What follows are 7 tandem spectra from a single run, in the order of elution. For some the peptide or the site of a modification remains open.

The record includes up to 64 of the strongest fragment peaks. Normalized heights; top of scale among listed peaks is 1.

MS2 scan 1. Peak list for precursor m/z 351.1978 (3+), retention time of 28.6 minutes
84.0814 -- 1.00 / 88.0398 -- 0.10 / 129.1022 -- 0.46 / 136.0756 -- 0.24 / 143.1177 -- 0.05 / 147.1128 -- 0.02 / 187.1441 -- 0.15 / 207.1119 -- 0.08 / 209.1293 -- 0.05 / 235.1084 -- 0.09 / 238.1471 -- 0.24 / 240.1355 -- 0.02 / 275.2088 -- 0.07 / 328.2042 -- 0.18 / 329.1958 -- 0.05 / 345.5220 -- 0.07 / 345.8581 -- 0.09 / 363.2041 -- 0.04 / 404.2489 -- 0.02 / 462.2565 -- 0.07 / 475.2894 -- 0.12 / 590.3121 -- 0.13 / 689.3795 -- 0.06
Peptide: KYAVDAEKK, almost certain, 99%
Modifications: none
Precursor error: +0.6 ppm
Protein's organism: Pseudomonas putida
Observed mass: 1050.572 Da
Ions assigned: {"imm(K-NH3)": 84.0814, "y1-H2O": 129.1022, "y4²⁺": 238.1471, "imm(Y)": 136.0756, "y5": 590.3121, "y4": 475.2894, "imm(D)": 88.0398, "parent-NH3³⁺ 13C": 345.8581, "y2": 275.2088, "parent-NH3³⁺": 345.5220, "y6": 689.3795, "b3": 363.2041, "y3": 404.2489, "y1": 147.1128}

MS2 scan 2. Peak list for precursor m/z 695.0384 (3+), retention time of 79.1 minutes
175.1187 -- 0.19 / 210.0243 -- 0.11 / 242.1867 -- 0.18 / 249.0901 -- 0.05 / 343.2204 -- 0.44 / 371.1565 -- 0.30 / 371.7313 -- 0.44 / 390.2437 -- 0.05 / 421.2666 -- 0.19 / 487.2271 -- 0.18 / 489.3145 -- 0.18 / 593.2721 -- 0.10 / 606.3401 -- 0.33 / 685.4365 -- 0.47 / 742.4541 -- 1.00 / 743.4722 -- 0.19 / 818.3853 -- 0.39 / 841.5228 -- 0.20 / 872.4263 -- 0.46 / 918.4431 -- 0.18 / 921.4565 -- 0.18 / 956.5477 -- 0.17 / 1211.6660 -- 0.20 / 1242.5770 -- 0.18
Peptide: LKVNAGC(cam)EPGTDVGPVVSKR, highly likely, 90%
Modifications: carbamidomethylation on C7
Precursor error: +2.0 ppm
Protein's organism: Pseudomonas putida
Observed mass: 2082.093 Da
Ions assigned: {"y7": 742.4541, "y6": 685.4365, "b8": 872.4263, "y7²⁺": 371.7313, "y6²⁺": 343.2204, "y12²⁺": 606.3401, "PGTD internal": 371.1565, "y12": 1211.6660, "y8": 841.5228, "y8²⁺": 421.2666, "y1": 175.1187, "b2": 242.1867, "y18²⁺": 921.4565, "y4": 489.3145, "b12": 1242.5770, "y9": 956.5477, "y3": 390.2437}

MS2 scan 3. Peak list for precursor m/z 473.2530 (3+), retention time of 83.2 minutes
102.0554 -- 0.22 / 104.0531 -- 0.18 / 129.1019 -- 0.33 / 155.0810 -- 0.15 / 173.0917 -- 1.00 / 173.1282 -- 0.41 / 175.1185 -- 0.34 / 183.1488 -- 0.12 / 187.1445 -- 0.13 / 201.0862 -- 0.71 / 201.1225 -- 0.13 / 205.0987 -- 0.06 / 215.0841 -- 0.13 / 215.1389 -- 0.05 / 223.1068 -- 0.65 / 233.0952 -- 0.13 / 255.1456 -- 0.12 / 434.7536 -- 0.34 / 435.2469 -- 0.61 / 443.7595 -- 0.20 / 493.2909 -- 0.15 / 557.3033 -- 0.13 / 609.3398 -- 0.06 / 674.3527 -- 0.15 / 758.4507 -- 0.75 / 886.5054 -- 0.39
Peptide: AEMTVQGADIVKR, highly likely, 90%
Modifications: none
Precursor error: -1.6 ppm
Protein's organism: Pseudomonas putida
Observed mass: 1416.737 Da
Ions assigned: {"a2": 173.0917, "y7": 758.4507, "b2": 201.0862, "y8-NH3²⁺": 435.2469, "TV-CO internal": 173.1282, "y8": 886.5054, "y8-H2O²⁺": 434.7536, "y1": 175.1185, "imm(E)": 102.0554, "y8²⁺": 443.7595, "imm(M)": 104.0531, "y9²⁺": 493.2909, "TV internal": 201.1225, "MT-H2O internal": 215.0841, "MT internal": 233.0952, "y11²⁺": 609.3398, "MT-CO internal": 205.0987}

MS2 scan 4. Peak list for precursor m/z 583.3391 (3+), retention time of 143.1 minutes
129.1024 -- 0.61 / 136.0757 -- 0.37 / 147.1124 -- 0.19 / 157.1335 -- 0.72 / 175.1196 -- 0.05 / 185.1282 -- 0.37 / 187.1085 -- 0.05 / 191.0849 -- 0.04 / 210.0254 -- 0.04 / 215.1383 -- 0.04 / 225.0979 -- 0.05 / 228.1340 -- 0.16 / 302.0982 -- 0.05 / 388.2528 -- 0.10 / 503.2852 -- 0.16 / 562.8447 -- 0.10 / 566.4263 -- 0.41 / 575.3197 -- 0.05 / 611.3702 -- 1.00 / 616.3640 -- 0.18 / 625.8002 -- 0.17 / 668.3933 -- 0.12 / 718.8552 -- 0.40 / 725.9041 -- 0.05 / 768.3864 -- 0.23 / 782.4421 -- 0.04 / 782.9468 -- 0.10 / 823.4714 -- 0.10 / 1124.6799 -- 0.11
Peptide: AIIDNPPAVIRDGGVLK, about even, 45%; or AILDNPPAVIRDGGVLK, about even, 45%
Observed mass: 1746.995 Da
Ions assigned under the best match: {"y12²⁺": 611.3702, "a2": 157.1335, "y1-H2O": 129.1024, "b2": 185.1282, "y1": 147.1124, "y13²⁺": 668.3933, "y11": 1124.6799, "y11²⁺": 562.8447, "y14²⁺": 725.9041, "y15²⁺": 782.4421}

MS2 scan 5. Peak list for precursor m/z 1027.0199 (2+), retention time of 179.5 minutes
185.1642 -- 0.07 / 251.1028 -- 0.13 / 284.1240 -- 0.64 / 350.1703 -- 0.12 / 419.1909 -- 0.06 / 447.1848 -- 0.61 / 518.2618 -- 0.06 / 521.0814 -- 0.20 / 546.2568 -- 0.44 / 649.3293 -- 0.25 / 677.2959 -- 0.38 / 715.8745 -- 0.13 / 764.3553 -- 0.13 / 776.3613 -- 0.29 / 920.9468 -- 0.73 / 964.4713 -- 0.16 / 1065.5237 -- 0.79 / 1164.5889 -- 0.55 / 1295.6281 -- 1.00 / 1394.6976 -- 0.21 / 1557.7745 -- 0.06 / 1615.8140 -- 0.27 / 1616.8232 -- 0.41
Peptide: LVPGEYVMVTTVDGQSMVK, almost certain, 99%
Modifications: none
Precursor error: -0.9 ppm
Protein's organism: Pseudomonas putida
Observed mass: 2052.025 Da
Ions assigned: {"y12": 1295.6281, "y10": 1065.5237, "y17²⁺": 920.9468, "PGE internal": 284.1240, "PGEY internal": 447.1848, "y11": 1164.5889, "PGEYV internal": 546.2568, "PGEYVM internal": 677.2959, "y6": 649.3293, "y13": 1394.6976, "y9": 964.4713, "y7": 764.3553, "a2": 185.1642, "y14": 1557.7745}

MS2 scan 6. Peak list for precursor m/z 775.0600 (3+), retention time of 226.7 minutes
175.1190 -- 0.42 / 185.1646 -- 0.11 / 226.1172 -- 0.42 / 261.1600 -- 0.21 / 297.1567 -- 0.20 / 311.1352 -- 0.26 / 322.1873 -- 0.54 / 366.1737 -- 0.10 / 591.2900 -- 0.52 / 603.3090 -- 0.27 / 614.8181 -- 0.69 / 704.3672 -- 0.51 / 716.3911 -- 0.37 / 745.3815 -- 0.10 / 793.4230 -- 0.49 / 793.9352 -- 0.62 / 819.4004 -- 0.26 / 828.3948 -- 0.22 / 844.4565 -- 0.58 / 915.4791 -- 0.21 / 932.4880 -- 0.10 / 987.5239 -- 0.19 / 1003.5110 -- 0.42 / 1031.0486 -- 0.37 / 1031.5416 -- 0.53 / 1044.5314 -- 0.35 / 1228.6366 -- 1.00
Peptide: EQAMPASLPGIPQALDLPGDFR, highly likely, 90%
Modifications: none
Precursor error: -4.1 ppm
Protein's organism: Pseudomonas putida
Observed mass: 2322.158 Da
Ions assigned: {"y11": 1228.6366, "y11²⁺": 614.8181, "y2": 322.1873, "y5": 591.2900, "y6": 704.3672, "y1": 175.1190, "PQ internal": 226.1172, "y9": 1003.5110, "b3-H2O": 311.1352, "y7": 819.4004, "b8": 828.3948, "PQA internal": 297.1567, "y8": 932.4880}

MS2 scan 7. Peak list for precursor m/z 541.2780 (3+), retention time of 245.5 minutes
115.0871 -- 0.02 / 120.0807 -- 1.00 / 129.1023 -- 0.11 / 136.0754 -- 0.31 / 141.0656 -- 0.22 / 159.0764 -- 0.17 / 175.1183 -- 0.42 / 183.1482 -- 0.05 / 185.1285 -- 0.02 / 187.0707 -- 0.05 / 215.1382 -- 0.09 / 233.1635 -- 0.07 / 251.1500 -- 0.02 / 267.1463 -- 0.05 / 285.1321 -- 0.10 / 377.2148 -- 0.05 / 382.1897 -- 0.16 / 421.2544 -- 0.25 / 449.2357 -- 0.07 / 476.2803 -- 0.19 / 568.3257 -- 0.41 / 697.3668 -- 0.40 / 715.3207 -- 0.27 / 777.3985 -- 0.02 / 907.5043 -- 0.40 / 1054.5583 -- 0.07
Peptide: ADMLHFPLEFFVR, almost certain, 99%
Modifications: none
Precursor error: -0.1 ppm
Protein's organism: Pseudomonas putida
Observed mass: 1620.812 Da
Ions assigned: {"imm(F)": 120.0807, "y1": 175.1183, "y4": 568.3257, "y5": 697.3668, "y7": 907.5043, "b6": 715.3207, "y3": 421.2544, "a2": 159.0764, "MLH internal": 382.1897, "HF internal": 285.1321, "y8": 1054.5583, "b2": 187.0707, "LH internal": 251.1500}

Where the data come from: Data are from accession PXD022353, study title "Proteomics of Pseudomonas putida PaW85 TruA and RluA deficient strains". Biological source: Pseudomonas putida KT2440. The sample: strain: PaW85 (KT2440 isogenic); material: whole cells; genotype: wild type; medium: M9 glucose + casamino acids; time: mid-log phase. Protease for the digest: trypsin. For these measurements the instrument was LTQ Orbitrap XL.